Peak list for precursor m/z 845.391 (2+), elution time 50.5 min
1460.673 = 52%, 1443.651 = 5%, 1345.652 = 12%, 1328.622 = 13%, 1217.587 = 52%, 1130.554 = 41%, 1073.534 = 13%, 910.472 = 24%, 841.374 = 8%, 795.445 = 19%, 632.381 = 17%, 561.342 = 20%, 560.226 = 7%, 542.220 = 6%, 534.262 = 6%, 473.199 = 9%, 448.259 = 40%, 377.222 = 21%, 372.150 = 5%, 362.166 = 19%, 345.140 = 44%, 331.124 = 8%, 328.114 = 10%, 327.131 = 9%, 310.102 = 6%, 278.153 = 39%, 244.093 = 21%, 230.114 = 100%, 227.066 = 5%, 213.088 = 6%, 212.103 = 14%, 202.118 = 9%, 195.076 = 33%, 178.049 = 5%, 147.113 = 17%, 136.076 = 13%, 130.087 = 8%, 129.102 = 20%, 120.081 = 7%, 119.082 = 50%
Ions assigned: y1 +K 147.113, y2 +M 278.153, y3 +V 377.222, y4 +A 448.259, y5 +L 561.342, y6 +A 632.381, y7 +Y 795.445, y8 +D 910.472, y9 +Y 1073.534, y10 +G 1130.554, y11 +S 1217.587, y12 +Q 1345.652, y13 +D 1460.673, b2 +TQ 230.114, b3 +D 345.140, b4 +Q 473.199, b5 +S 560.226, y1-18 129.102, y1-17 130.087, y12-17 1328.622, y13-17 1443.651, b2-18 212.103, b2-17 213.088, b3-18 327.131, b3-17 328.114, b5-18 542.220, a2 202.118, internal-QD 244.093, internal-DQS 331.124, internal-QDQ 372.150, Y immonium 136.076
Candidate sequences:
1. TQDQSGYDYALAVMK (almost certain, 99%)
Theoretical neutral mass: 1688.7716 Da | Bonds covered: 13 of 14 | Protein match: Cytochrome P450 (PSYICH_LOCUS5171, A0A9P0CLY5) | Residues: 209-223 | Observed mass: 1688.767 Da | Order not shown by the fragments: T1-Q2

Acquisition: organism=Psylliodes chrysocephalus. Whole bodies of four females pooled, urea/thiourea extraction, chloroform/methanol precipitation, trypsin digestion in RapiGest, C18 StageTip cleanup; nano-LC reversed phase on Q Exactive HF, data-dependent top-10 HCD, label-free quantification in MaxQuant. The sample: material: whole body, adult females (pool of 4). Enzyme: trypsin. Fragmentation mode: HCD.